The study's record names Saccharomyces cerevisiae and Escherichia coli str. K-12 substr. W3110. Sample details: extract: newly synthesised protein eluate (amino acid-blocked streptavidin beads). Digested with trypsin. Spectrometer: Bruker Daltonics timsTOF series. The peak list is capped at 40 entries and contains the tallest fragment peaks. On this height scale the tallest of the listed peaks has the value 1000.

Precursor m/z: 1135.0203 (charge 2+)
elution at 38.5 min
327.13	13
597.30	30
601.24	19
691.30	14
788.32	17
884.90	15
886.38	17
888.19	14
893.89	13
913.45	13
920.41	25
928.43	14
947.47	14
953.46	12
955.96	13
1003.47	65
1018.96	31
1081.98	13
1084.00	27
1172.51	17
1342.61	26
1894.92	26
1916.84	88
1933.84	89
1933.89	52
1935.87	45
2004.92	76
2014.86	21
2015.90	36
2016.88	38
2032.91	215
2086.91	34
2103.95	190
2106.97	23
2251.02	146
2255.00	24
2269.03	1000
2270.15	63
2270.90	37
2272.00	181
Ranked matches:
- C[+57.0215]TNPQWKEQGLNSENFVAF (prob. 99%)
Modifications: carbamidomethylation on C1 | Calculated mass: 2268.0270 Da | Error: -0.4 ppm | Backbone bonds with an ion: 9 of 18 | Source protein: Phosphoenolpyruvate carboxykinase (ATP) (pckA, Q8X733) | Location: 175-193 | Precursor neutral mass: 2268.026 Da | Specificity: one end was not made by the enzyme | Order taken from the database: C1-N3, P4-Q5, W6-Q9, G10-L11, N12-E14
Peaks accounted for: 597.30 y5; 947.47 y16 2+; 601.24 b5; 1172.51 b9; 1342.61 b11; 893.89 b15 2+; 1933.84 b16; 2032.91 b17; 2103.95 b18; 884.90 b15-H2O 2+; 1916.84 b16-NH3; 2015.90 b17-NH3; 2086.91 b18-NH3; 2004.92 a17; 2269.03 precursor